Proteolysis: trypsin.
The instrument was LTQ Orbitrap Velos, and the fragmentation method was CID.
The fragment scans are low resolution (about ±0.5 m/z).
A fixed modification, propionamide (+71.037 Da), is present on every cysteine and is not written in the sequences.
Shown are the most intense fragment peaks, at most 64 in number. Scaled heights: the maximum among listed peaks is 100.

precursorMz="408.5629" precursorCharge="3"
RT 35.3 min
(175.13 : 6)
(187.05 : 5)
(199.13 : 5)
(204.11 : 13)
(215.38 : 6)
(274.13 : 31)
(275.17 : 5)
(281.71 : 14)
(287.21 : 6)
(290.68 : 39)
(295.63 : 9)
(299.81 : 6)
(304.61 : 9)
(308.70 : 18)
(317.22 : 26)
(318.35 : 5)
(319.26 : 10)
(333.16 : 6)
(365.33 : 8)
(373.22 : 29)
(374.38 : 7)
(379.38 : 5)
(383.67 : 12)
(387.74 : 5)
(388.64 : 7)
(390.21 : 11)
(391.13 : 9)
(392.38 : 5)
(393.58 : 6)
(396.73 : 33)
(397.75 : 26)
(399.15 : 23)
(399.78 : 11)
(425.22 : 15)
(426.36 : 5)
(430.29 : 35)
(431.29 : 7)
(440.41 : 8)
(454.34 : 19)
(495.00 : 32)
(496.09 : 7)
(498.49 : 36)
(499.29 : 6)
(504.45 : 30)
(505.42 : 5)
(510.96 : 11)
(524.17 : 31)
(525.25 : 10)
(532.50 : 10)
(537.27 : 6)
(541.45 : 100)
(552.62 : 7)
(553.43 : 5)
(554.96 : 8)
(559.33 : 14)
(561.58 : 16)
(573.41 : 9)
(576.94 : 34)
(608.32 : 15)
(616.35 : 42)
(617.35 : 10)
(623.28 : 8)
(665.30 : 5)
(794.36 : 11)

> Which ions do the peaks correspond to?
204.11 -> y2 +GK, 317.22 -> y3 +L, 430.29 -> y4 +L, 559.33 -> y5 +E, 616.35 -> y6 +G, 308.70 -> y6²⁺, 365.33 -> y7²⁺ +L, 541.45 -> y11²⁺, 576.94 -> y12²⁺ +A, 608.32 -> b7, 304.61 -> b7²⁺, 665.30 -> b8 +G, 794.36 -> b9 +E, 454.34 -> b10²⁺ +L, 510.96 -> b11²⁺ +L, 187.05 -> y2-NH3, 390.21 -> b5-H2O, 295.63 -> b7-H2O²⁺, 431.29 -> y4 iso1, 617.35 -> y6 iso1

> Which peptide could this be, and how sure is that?
AAAHGSLGELLGK, probability 99%

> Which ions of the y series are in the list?
y2, y3, y4, y5, y6, y7, y11 and y12.